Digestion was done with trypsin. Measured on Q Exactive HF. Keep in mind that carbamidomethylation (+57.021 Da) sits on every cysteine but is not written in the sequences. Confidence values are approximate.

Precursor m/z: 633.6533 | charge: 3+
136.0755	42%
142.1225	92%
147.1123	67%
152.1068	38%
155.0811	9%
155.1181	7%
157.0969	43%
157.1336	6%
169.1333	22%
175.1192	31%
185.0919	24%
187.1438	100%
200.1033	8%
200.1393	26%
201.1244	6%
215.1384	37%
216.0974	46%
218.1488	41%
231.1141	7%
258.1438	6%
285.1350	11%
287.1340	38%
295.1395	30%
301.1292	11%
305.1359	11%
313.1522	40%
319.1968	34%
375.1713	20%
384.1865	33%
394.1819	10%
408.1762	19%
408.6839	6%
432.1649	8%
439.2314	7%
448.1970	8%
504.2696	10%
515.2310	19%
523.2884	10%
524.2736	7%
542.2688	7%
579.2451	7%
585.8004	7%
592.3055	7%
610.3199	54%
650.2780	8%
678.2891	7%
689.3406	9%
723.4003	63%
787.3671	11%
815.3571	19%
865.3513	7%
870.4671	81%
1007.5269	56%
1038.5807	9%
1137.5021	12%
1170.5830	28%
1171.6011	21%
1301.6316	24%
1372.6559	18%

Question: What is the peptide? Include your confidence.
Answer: LTPSQAMYHFLSGFTAK
Probability correct: 0.99

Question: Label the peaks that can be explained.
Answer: y1 at 147.1123; y2 at 218.1488; y3 at 319.1968; y5 at 523.2884; y6 at 610.3199; y7 at 723.4003; y8 at 870.4671; y9 at 1007.5269; y9++ at 504.2696; y10 at 1170.5830; y10++ at 585.8004; y11 at 1301.6316; y12 at 1372.6559; b2 at 215.1384; y2-H2O at 200.1393; y2-NH3 at 201.1244; y6-H2O at 592.3055; a2 at 187.1438; internal PS-CO at 157.0969; internal PS at 185.0919; internal QA at 200.1033; internal SQ at 216.0974; internal LSG at 258.1438; internal HF at 285.1350; internal SQA at 287.1340; internal PSQ-H2O at 295.1395; internal YH at 301.1292; internal PSQ at 313.1522; internal PSQA at 384.1865; internal YHF at 448.1970; internal PSQAMY at 678.2891; Imm-Y at 136.0755

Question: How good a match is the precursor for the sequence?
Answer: The expected m/z is 633.6538, making the error -0.8 ppm.